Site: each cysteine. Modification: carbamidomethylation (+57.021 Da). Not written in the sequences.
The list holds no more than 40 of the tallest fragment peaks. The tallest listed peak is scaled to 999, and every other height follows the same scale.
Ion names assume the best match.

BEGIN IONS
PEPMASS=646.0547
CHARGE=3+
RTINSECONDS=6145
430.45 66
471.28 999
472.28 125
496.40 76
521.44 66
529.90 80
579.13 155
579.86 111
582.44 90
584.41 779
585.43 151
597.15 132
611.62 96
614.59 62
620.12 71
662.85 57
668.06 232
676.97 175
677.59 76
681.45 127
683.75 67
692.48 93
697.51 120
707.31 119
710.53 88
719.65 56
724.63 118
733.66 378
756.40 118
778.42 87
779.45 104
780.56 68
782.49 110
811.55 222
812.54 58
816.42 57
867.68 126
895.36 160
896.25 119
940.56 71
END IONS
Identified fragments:
- y4, 471.28
- y5 +L, 584.41
- y6 +I, 697.51
- y7 +N, 811.55
- y8 +E, 940.56
- y9^2 +T, 521.44
- b6, 582.44
- b7 +V, 681.45
- b8 +T, 782.49
- b13^2, 676.97
- b14^2 +L, 733.66
- b12-H2O^2, 611.62
- b13-H2O^2, 668.06
- b14-H2O^2, 724.63
- y4 M+1, 472.28
- y5 M+1, 585.43
- y7 M+1, 812.54
Best hit: GKPSVIVTITENILPNLK (confident)
PTMs: none; Molecular formula: C88H154N22O26; Intensity explained: 65%; Cleavages seen: 9 of 17; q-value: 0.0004; Source protein: ATP-dependent 6-phosphofructokinase (pfkA, Q601D3); Taxon: Mesomycoplasma hyopneumoniae

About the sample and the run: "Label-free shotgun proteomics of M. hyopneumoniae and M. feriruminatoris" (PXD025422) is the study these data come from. Species in the dataset: Mesomycoplasma hyopneumoniae 232 and Mycoplasma feriruminatoris. Sample conditions: strain: 232; material: cells; medium: Hayflick medium without glucose with 0.5% sodium pyruvate; time: 48 h growth. Proteolysis was carried out with trypsin. Acquisition details: instrument LTQ Orbitrap Velos, fragmentation CID. Fragment tolerance: 0.5 m/z.